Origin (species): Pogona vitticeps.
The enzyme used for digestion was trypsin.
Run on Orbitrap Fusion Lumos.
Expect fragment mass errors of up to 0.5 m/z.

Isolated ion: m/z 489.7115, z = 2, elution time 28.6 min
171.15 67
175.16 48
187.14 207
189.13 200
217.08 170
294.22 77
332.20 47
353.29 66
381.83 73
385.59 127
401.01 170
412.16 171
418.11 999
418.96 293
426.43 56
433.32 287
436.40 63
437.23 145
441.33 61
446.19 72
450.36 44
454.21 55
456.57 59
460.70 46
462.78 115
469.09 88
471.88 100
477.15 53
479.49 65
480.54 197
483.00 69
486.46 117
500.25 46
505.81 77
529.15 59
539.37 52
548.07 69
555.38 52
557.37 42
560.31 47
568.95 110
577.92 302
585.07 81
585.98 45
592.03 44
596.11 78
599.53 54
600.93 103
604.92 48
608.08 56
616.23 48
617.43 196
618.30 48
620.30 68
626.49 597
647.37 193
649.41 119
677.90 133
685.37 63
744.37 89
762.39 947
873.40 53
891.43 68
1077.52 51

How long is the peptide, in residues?
8 residues in total.

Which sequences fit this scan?
SEDSEHFK [99%]

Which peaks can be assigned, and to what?
189.13 (a2), 217.08 (b2), 294.22 (y2), 332.20 (b3), 381.83 (y6++), 401.01 (b4-H2O), 437.23 (y7-H2O++), 446.19 (y7++), 480.54 (precursor-H2O++), 548.07 (b5), 560.31 (y4), 647.37 (y5), 685.37 (b6), 744.37 (y6-H2O), 762.39 (y6), 873.40 (y7-H2O), 891.43 (y7)

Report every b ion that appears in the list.
b2, b3, b5 and b6.

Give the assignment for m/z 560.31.
At m/z 560.31: y4, corresponding to the last 4 residues (EHFK), charge 1+.

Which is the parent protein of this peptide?
Calsequestrin (CASQ1, A0A6J0U028), residues 176 to 183.